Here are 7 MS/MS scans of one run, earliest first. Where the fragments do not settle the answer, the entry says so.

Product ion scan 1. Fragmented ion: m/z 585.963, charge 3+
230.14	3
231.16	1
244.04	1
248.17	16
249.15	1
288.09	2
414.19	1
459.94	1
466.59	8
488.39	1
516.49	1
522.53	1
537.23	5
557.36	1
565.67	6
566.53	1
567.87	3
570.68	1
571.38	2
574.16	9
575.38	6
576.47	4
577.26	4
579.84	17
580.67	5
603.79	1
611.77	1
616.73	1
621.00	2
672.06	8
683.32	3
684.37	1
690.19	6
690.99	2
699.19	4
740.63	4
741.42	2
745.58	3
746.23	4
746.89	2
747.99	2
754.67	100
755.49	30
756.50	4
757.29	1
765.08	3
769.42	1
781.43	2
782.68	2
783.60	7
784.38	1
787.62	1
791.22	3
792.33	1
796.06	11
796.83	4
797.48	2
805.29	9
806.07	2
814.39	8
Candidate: GWDRPAPGHRTFETK picked at isotope +1
Probability correct: 0.99
Modified residues: none
Chemical formula: C78H115N25O22
Calculated monoisotopic mass: 1753.8649 Da
Protein: Isthmin-1 (Ism1, A2ATD1)
Protein positions: 185-199
Measured neutral mass: 1754.867 Da (M+1 peak)
Peak labels: 754.67 b13^2+, 579.84 prec-H2O^3+, 248.17 y2, 796.06 b14-H2O^2+, 805.29 b14^2+, 466.59 y12^3+, 683.32 b6, 230.14 y2-H2O, 621.00 y11^2+, 684.37 b6 M+1

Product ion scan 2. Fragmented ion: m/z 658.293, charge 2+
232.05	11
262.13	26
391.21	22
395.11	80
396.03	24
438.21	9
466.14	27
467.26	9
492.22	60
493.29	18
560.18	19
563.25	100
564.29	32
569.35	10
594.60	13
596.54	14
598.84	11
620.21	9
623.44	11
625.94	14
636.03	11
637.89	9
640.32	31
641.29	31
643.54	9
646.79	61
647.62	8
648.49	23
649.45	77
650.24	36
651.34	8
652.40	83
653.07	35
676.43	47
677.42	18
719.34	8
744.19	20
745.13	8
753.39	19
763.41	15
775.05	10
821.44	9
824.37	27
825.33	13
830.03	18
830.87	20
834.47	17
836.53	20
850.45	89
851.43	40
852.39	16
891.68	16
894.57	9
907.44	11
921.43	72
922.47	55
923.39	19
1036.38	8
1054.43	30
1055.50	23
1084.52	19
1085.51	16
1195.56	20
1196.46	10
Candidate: C[+71.0371]GYAC[+71.0371]IATESR
Probability correct: 0.90
Protein: Isthmin-1 (Ism1, A2ATD1)
Protein positions: 234-244
Measured neutral mass: 1314.571 Da
Peak labels: 563.25 y5, 850.45 y7, 395.11 b3, 649.45 prec-H2O^2+, 921.43 y8, 492.22 y4, 922.47 y8 M+1, 676.43 y6, 851.43 y7 M+1, 564.29 y5 M+1, 640.32 b5, 1054.43 b9, 466.14 b4, 824.37 b7, 262.13 y2, 396.03 b3 M+1, 1055.50 b9 M+1, 391.21 y3, 753.39 b6, 1084.52 y9, 677.42 y6 M+1, 493.29 y4 M+1, 1085.51 y9 M+1, 825.33 b7 M+1, 232.05 b2, 907.44 b8-H2O, 438.21 a4, 467.26 b4 M+1, 1036.38 b9-H2O

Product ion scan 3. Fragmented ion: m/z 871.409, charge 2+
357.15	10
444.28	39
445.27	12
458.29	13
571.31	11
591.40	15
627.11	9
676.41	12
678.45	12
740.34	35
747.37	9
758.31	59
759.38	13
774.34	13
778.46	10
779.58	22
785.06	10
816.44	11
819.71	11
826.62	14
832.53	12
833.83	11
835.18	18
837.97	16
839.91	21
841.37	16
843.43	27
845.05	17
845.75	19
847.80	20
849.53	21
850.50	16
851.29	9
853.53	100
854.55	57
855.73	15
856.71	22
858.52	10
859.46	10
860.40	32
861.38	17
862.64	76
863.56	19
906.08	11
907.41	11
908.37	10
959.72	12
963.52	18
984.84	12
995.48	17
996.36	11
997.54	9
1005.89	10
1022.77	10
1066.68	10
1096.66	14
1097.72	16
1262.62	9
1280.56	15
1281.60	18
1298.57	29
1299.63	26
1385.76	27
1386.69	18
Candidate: NLESDSTSETSFPLSK
Probability correct: 0.99
Modified residues: none
Chemical formula: C73H116N18O31
Calculated monoisotopic mass: 1740.8054 Da
Protein: Isthmin-1 (Ism1, A2ATD1)
Protein positions: 43-58
Measured neutral mass: 1740.803 Da
Peak labels: 862.64 prec-H2O^2+, 758.31 y14^2+, 444.28 y4 or b4, 1298.57 y12 or b12, 1385.76 y13, 779.58 y7, 1281.60 b12-NH3 or y12-NH3, 963.52 b9, 1386.69 y13 M+1, 995.48 y9, 1280.56 b12-H2O or y12-H2O, 591.40 y5, 1096.66 y10, 678.45 y6, 816.44 b8-H2O, 996.36 y9 M+1, 357.15 b3, 747.37 b7

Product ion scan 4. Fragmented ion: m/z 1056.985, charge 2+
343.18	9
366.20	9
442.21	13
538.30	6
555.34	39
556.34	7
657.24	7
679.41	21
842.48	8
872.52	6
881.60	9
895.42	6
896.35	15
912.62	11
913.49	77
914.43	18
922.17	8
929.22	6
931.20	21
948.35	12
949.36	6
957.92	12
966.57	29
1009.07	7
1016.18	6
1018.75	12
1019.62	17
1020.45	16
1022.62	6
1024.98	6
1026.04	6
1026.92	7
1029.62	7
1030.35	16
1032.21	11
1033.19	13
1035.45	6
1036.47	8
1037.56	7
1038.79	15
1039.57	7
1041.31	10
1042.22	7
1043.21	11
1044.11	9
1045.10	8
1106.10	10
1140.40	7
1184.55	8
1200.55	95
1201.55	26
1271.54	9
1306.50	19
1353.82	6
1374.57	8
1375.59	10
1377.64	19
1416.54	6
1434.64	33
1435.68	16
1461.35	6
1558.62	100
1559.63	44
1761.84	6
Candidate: VINDLPSC[+71.0371]PC[+71.0371]SYPTEVAY
Probability correct: 0.90
Protein: Isthmin-1 (Ism1, A2ATD1)
Protein positions: 305-322
Measured neutral mass: 2111.955 Da
Peak labels: 1558.62 y13, 1200.55 y10, 913.49 b8, 1559.63 y13 M+1, 555.34 b5, 1434.64 b12, 1201.55 y10 M+1, 679.41 y6, 914.43 b8 M+1, 1435.68 b12 M+1, 896.35 b8-NH3, 442.21 b4, 1271.54 b11, 1374.57 y11, 1184.55 b10, 842.48 y7, 556.34 b5 M+1, 1761.84 b15, 538.30 b5-NH3, 895.42 b8-H2O, 1416.54 b12-H2O

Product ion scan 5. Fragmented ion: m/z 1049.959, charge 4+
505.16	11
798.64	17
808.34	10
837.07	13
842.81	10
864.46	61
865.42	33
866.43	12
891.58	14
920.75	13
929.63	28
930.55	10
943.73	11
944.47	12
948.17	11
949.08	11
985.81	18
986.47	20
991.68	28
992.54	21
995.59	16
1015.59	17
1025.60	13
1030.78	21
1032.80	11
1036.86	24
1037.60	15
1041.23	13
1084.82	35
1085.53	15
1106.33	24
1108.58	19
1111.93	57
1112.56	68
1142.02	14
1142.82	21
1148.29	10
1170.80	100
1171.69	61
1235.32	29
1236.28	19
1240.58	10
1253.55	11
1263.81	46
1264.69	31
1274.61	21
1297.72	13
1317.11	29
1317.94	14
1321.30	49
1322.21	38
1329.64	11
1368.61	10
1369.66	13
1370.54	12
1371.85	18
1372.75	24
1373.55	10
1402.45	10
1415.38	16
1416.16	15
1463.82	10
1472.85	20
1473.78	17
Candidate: TFETKEQPEYDSTDGEGDWSLWSVC[+71.0371]SVTC[+71.0371]GN[+0.9840]GNQKR
Probability correct: 0.60
Alternatives: TFETKEQPEYDSTDGEGDWSLWSVC[+71.0371]SVTC[+71.0371]GNGN[+0.9840]QKR (prob. 0.15); TFETKEQPEYDSTDGEGDWSLWSVC[+71.0371]SVTC[+71.0371]GNGNQ[+0.9840]KR (prob. 0.05)
Localization is not certain.
Measured neutral mass: 4195.807 Da
Peak labels, taking the likeliest candidate: 1170.80 y20^2+, 864.46 b7, 1111.93 y29^3+, 1321.30 y23^2+, 1263.81 y22^2+, 1084.82 y18^2+, 865.42 b7 M+1, 1317.11 y34^3+, 929.63 b16^2+, 991.68 y17^2+, 1472.85 y26^2+ or b25-H2O^2+, 1108.58 b19^2+, 1371.85 y24^2+, 1015.59 b18^2+, 798.64 y14^2+, 1415.38 y25^2+, 891.58 y15^2+, 1142.02 y19^2+, 944.47 b8-NH3, 948.17 y16^2+ or y8, 1253.55 b10, 1368.61 b11

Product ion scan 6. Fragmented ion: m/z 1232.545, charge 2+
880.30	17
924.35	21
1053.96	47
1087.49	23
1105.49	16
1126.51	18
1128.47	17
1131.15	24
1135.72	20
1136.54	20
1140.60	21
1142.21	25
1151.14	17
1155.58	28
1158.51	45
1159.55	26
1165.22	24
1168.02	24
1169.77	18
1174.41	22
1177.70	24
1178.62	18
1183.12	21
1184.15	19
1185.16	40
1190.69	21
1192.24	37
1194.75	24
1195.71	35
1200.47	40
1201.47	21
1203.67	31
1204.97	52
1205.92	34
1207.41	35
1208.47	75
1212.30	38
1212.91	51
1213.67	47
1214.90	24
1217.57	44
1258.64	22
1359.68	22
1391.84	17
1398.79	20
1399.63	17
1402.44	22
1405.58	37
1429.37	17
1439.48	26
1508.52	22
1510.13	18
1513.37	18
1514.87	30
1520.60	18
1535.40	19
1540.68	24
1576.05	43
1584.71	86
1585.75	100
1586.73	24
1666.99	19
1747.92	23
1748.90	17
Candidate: PSC[+71.0371]PC[+71.0371]SYPTEVAYSTADIFDR
Probability correct: 0.90
Protein: Isthmin-1 (Ism1, A2ATD1)
Protein positions: 310-330
Measured neutral mass: 2463.075 Da
Peak labels: 1585.75 y14 M+1, 1584.71 y14, 1053.96 y18^2+, 1158.51 y10, 1207.41 b10, 1159.55 y10 M+1, 1540.68 b13, 1747.92 y15, 1087.49 y9, 1359.68 b12-H2O, 924.35 y8, 1140.60 y19^2+ or y10-H2O, 1748.90 y15 M+1, 880.30 b7

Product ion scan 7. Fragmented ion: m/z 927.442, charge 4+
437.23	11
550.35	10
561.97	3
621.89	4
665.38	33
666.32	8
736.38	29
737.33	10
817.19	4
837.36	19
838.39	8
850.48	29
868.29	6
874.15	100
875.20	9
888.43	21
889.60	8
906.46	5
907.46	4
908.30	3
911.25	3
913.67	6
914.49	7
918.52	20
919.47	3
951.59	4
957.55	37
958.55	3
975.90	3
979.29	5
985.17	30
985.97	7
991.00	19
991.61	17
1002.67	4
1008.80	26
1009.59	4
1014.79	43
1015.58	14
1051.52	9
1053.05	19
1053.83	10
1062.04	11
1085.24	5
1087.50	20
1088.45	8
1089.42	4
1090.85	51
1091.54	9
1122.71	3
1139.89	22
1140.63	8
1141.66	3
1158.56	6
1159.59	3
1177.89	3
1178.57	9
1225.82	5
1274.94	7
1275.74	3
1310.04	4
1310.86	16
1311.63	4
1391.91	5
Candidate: KYMHKVINDLPSC[+71.0371]PC[+71.0371]SYPTEVAYSTADIFDR picked at isotope +1
Probability correct: 0.70
Alternatives: KYMHKVIN[+0.9840]DLPSC[+71.0371]PC[+71.0371]SYPTEVAYSTADIFDR (prob. 0.15)
The 1 Da shift has two readings: isotope or deamidation.
Protein: Isthmin-1 (Ism1, A2ATD1)
Protein positions: 300-330
Measured neutral mass: 3705.739 Da (M+1 peak)
Peak labels, taking the likeliest candidate: 874.15 b22^3+ or y15^2+, 1090.85 b28^3+, 1014.79 b26^3+, 957.55 b24^3+, 665.38 y5, 736.38 y6, 850.48 b21^3+, 1139.89 b29^3+, 1087.50 y9, 837.36 y7, 991.00 b25^3+, 437.23 y3, 737.33 y6 M+1, 550.35 y4, 838.39 y7 M+1, 1088.45 y9 M+1, 666.32 y5 M+1, 1158.56 y10, 1391.91 b23^2+, 906.46 y8-H2O, 621.89 b10^2+, 1159.59 y10 M+1

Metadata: Sample from Mus musculus. The sample: material: purified recombinant protein (ISM1-His); genotype: recombinant His-tagged Ism1; method: LC-MS, 6220 time-of-flight. Cleavage enzyme: trypsin. Note that fragmentation was by CID. Expect fragment mass errors of up to 0.5 m/z.